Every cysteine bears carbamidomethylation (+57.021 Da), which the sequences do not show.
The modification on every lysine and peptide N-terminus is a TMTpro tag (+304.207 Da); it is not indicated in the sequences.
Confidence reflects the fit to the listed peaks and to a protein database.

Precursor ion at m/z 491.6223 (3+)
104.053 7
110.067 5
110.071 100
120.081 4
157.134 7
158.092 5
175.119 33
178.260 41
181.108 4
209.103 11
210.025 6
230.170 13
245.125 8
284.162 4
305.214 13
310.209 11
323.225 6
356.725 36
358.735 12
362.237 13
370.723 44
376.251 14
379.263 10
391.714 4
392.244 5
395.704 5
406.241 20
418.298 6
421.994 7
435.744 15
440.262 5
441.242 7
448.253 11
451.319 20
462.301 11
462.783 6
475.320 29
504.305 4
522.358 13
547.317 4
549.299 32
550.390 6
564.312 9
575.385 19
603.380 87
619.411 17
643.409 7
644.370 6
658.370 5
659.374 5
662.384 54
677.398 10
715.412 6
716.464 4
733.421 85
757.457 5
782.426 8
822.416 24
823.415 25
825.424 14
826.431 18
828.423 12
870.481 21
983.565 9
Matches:
- GQLHALTSVSR	very strong, 99%
Modified residues: only the fixed ones; Theoretical neutral mass: 1471.8432 Da; Mass error: +1.3 ppm; Matched intensity: 58%; Bonds covered: 8 of 10; Source protein: Xin actin-binding repeat-containing protein 1 (Xirp1, O70373); Residues: 495-505; Protein's organism: Mus musculus; Observed mass: 1471.845 Da; Residues whose order the peaks leave open: S8-S10
Fragment annotation: [(175.119, "y1"), (448.253, "y4"), (549.299, "y5"), (662.384, "y6"), (733.421, "y7"), (870.481, "y8"), (435.744, "y8^2"), (983.565, "y9"), (362.237, "b1"), (603.380, "b3"), (370.723, "b4^2"), (406.241, "b5^2"), (462.783, "b6^2"), (158.092, "y1-17"), (245.125, "y2-17"), (644.370, "y6-18"), (715.412, "y7-18"), (504.305, "b7-18^2"), (462.301, "a2"), (575.385, "a3"), (181.108, "int HA-28"), (209.103, "int HA"), (110.071, "immonium H"), (305.214, "cleaved tag")]

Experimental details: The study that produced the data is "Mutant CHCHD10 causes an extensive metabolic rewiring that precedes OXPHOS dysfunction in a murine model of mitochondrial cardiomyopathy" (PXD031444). The sample material stems from Mus musculus. Conditions of this sample: material: heart. Protein cleavage by trypsin. For these measurements the instrument was Orbitrap Fusion Lumos and fragmentation was done by HCD.